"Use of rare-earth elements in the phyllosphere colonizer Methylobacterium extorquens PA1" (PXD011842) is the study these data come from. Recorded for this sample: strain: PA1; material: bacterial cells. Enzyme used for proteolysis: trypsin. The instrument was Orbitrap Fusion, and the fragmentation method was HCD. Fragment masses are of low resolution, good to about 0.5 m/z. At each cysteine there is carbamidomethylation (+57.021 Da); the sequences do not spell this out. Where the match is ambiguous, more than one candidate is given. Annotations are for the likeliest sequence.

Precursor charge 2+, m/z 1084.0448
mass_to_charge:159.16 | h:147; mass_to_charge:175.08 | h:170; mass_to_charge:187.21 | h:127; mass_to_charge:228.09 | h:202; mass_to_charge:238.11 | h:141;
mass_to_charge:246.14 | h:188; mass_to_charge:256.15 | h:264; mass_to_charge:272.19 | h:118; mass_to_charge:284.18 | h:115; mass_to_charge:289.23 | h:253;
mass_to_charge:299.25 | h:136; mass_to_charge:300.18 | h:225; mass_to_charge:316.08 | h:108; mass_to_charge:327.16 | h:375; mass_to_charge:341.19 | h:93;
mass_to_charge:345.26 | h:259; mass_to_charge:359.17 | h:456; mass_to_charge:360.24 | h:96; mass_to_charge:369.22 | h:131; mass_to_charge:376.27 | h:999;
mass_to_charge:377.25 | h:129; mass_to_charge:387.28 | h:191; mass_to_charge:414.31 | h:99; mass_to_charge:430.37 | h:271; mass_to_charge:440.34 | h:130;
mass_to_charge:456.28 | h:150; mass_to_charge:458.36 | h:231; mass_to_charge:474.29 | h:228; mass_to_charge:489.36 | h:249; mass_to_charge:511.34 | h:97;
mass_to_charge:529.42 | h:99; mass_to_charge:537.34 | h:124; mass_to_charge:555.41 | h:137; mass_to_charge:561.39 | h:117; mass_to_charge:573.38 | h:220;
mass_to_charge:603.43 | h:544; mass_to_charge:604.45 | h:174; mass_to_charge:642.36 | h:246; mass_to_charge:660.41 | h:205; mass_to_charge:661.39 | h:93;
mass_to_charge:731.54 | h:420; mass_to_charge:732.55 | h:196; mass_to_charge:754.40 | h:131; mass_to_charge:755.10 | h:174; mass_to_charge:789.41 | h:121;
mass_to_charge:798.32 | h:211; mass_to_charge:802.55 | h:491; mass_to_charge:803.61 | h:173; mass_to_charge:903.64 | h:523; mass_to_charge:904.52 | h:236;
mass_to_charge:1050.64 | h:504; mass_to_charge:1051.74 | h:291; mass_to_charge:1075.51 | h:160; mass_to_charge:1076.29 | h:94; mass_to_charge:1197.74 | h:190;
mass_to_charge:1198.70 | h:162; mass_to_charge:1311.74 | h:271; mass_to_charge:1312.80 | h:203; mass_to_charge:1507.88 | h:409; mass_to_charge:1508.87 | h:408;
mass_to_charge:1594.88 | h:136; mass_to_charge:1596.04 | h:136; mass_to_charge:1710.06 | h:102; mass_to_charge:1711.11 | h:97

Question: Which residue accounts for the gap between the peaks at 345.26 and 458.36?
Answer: Delta = 113.10; match: leucine or isoleucine (L/I) (residue mass 113.08).

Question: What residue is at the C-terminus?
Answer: Arginine, i.e. R.

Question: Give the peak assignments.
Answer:
  175.08 y(1) +R
  289.23 y(2) +N
  376.27 y(3) +S
  489.36 y(4) +L
  603.43 y(5) +N
  731.54 y(6) +Q
  802.55 y(7) +A
  903.64 y(8) +T
  1050.64 y(9) +F
  1197.74 y(10) +F
  1311.74 y(11) +N
  1507.88 y(13) +PV
  754.40 y(13)++
  1594.88 y(14) +S
  1710.06 y(15) +D
  187.21 b(2) +VS
  345.26 b(4) +SA
  458.36 b(5) +L
  573.38 b(6) +D
  660.41 b(7) +S
  272.19 y(2)-NH3
  256.15 b(3)-H2O
  327.16 b(4)-H2O
  440.34 b(5)-H2O
  555.41 b(6)-H2O
  642.36 b(7)-H2O
  159.16 a(2)
  246.14 a(3)
  430.37 a(5)
  377.25 y(3) M+1
  604.45 y(5) M+1
  661.39 b(7) M+1
  732.55 y(6) M+1
  803.61 y(7) M+1
  904.52 y(8) M+1
  1051.74 y(9) M+1
  1198.70 y(10) M+1
  1312.80 y(11) M+1
  1508.87 y(13) M+1
  1596.04 y(14) M+1
  1711.11 y(15) M+1

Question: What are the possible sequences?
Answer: VSSALDSPVNFFTAQNLSNR (prob. 99%)

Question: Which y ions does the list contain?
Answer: y1, y2, y3, y4, y5, y6, y7, y8, y9, y10, y11, y13, y14 and y15.